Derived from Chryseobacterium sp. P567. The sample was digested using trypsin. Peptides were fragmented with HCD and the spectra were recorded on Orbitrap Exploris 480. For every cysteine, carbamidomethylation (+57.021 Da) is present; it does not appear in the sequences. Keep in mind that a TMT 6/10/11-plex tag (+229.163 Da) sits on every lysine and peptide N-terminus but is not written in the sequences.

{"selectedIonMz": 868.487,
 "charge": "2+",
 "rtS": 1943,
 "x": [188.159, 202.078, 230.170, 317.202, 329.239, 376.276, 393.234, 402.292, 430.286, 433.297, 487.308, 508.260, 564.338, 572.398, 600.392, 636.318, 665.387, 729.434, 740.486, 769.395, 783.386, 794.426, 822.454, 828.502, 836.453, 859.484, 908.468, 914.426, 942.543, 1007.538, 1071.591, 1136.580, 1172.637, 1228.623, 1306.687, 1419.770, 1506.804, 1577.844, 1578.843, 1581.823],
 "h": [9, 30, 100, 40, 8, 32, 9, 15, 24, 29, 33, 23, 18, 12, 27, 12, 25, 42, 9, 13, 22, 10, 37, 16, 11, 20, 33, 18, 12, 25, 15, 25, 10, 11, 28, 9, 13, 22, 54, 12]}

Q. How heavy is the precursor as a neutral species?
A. 1734.959 Da = 2 × (m/z − 1.00728).

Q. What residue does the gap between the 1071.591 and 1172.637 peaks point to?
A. The residue matching the gap of 101.046 is threonine (T), residue mass 101.048.

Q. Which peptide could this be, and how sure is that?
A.
#1 SIGIEVNETMGK, 0.99

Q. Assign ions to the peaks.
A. 376.276: y1; 433.297: y2; 564.338: y3; 665.387: y4; 794.426: y5; 908.468: y6; 1007.538: y7; 1136.580: y8; 1306.687: y10; 1419.770: y11; 317.202: b1; 430.286: b2; 487.308: b3; 600.392: b4; 729.434: b5; 828.502: b6; 942.543: b7; 1071.591: b8; 1172.637: b9; 402.292: a2; 572.398: a4; 859.484: precursor-H2O^2+; 230.170: tag ion